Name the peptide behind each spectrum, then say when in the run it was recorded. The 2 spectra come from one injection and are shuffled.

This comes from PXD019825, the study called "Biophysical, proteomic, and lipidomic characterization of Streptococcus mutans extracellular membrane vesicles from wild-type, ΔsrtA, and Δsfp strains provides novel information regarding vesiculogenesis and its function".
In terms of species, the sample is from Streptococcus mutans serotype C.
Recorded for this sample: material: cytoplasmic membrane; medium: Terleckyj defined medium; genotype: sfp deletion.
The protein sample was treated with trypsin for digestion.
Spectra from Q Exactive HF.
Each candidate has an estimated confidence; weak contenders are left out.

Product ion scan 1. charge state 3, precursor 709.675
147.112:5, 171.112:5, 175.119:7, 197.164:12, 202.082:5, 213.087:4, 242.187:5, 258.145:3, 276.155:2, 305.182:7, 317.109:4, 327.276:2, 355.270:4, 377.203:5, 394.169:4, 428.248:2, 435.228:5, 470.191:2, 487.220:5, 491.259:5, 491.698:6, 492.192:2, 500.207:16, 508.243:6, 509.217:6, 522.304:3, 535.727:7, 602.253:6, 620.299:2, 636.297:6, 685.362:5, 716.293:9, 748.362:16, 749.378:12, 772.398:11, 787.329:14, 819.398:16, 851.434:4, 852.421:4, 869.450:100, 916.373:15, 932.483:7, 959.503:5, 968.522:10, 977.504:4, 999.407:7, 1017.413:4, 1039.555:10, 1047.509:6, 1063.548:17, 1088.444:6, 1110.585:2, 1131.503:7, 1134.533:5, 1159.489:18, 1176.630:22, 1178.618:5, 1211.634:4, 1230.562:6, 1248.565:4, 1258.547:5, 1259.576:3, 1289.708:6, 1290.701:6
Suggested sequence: NRTDDNAETAAVPSYSFIR (secure)
Peaks accounted for: y1 175.12; y4 522.30; y5 685.36; y6 772.40; y7 869.45; y7++ 435.23; y8 968.52; y9 1039.56; y10 1110.59; y11 1211.63; b4 487.22; b5 602.25; b6 716.29; b7 787.33; b7++ 394.17; b8 916.37; b9 1017.41; b9++ 509.22; b10 1088.44; b11 1159.49; b12 1258.55; y7-H2O 851.43; y7-NH3 852.42; b4-NH3 470.19; b9-H2O 999.41; b9-H2O++ 500.21; b10-H2O++ 535.73; a11 1131.50; a12 1230.56; int(AV) 171.11
Retention time: 60.7 min

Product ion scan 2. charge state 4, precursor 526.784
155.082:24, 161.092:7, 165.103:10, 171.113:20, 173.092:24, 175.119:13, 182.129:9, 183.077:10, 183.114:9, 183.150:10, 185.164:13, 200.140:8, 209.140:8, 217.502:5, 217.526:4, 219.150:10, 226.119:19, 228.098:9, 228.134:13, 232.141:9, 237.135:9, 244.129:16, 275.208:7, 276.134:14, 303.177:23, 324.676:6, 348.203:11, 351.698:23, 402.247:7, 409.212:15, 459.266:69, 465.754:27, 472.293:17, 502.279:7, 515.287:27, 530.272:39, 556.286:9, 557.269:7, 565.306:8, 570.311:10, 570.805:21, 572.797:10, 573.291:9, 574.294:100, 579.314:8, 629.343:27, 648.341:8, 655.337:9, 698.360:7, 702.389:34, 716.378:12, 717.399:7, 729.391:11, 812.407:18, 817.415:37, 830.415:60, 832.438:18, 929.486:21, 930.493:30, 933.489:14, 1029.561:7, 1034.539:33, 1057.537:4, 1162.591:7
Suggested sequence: EAPIHVSNVQVLDKN[+0.9840]GVAGR (secure)
Peaks accounted for: y1 175.12; y2 232.14; y3 303.18; y4 402.25; y5 459.27; y6 574.29; y7 702.39; y7++ 351.70; y8 817.42; y8++ 409.21; y9 930.49; y9++ 465.75; y10 1029.56; y10++ 515.29; y11++ 579.31; y14++ 729.39; y16+++ 565.31; y6-NH3 557.27; y11-H2O++ 570.31; y11-NH3++ 570.81; b2-H2O 183.08; b5-H2O 530.27; b6-H2O 629.34; b7-H2O 716.38; b8-H2O 830.42; b9-H2O 929.49; b10-H2O 1057.54; a2 173.09; int(VA) 171.11; int(VQ-CO) 200.14; int(HV-CO) 209.14; int(VQ) 228.13; int(HV) 237.14; int(DK) 244.13; int(PIH) 348.20
Retention time: 47.5 min